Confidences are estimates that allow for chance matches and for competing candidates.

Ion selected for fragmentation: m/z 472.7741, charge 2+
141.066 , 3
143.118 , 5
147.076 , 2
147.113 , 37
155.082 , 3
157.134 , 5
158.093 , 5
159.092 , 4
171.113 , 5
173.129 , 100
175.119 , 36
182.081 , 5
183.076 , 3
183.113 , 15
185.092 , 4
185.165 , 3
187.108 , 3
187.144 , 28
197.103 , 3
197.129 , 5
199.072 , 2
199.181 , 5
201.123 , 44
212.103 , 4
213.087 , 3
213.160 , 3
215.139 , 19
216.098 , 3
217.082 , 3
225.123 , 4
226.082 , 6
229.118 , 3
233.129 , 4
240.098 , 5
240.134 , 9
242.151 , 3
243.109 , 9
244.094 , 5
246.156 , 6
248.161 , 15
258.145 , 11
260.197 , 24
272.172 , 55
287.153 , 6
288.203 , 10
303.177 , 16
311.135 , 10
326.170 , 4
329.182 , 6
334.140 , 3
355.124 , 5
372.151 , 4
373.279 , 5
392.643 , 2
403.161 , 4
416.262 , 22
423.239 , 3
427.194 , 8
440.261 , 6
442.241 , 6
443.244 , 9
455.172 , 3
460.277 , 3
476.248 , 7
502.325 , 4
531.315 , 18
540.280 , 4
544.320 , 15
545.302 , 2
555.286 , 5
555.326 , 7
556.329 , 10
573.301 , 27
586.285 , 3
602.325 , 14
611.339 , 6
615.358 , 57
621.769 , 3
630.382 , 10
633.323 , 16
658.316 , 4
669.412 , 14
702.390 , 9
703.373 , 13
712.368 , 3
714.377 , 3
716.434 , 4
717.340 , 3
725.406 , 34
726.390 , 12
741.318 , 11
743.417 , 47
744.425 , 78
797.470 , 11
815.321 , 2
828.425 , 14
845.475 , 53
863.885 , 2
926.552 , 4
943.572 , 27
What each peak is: 147.113 -> y1 | 260.197 -> y2 | 373.279 -> y3 | 502.325 -> y4 | 630.382 -> y5 | 744.425 -> y6 | 845.475 -> y7 | 423.239 -> y7++ | 201.123 -> b2 | 183.113 -> b2-H2O | 173.129 -> a2 | 372.151 -> int NQE
First choice: VTNQELLK (firm, 99%)
Calculated mass: 943.5338 Da; Error: -0.2 ppm; Intensity explained: 31%; Bond coverage: 7 of 7; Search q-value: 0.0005; Source protein: Transmembrane protein 214 (Tmem214, Q8BM55); Species: Mus musculus; Observed mass: 943.534 Da; Stretches of unproven order: none

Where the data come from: Derived from Mus musculus. Experimental condition: material: RNA pull-down eluate from differentiated neuronal cell lysate; extract: desthiobiotinylated RNA affinity purification. The digest was prepared with trypsin. The peptides were measured on Q Exactive HF. Charge deconvolution was applied to those fragments whose charge was readable.